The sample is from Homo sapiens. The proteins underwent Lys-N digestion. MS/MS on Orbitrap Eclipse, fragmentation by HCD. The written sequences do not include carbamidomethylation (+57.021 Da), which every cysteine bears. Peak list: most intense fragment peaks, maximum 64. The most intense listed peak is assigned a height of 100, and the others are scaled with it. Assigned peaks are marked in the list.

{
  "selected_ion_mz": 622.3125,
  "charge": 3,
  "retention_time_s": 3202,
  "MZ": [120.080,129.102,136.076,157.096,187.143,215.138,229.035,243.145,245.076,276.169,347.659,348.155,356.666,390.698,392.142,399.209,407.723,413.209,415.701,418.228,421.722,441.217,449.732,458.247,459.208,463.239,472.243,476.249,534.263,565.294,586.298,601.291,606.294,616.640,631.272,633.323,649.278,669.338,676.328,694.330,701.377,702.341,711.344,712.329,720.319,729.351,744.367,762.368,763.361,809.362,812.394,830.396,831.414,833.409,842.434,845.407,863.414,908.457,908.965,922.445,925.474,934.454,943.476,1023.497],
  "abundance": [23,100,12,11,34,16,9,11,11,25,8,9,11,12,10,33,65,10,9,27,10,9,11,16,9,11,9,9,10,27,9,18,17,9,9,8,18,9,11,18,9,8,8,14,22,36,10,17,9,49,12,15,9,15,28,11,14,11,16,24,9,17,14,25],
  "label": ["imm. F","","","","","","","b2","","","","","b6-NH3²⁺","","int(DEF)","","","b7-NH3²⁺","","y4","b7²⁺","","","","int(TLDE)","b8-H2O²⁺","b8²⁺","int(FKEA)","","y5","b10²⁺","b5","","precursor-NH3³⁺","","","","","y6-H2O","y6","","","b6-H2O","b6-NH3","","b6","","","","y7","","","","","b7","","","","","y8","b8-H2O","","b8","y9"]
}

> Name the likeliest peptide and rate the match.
{"KNKDDQITLDEFKEAA": 0.99}

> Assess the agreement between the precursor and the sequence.
Calculated m/z: 622.3144; error: -3.1 ppm.

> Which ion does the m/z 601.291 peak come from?
m/z 601.291 is labelled b5, which refers to the first 5 residues (KNKDD), charge 1+.